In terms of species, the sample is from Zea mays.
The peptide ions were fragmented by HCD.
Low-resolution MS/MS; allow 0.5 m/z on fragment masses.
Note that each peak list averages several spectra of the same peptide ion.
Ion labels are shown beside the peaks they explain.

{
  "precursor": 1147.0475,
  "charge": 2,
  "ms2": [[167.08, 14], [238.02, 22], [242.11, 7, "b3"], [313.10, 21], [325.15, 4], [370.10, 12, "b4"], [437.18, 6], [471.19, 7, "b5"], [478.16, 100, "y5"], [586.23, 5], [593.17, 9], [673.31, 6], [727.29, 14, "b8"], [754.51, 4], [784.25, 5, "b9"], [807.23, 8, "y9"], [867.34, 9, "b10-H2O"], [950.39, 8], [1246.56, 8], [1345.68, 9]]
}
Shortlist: {"LGAQTGAQGTGM(ox)GVVAAGSANPSAGF": "probable"}
Modifications: oxidation on M12; Chemical formula: C95H153N29O35S; Monoisotopic mass: 2292.0805 Da; Bonds covered: 7 of 25; Order not shown by the fragments: L1-A3, G6-Q8, T10-A17, G18-N21, P22-F26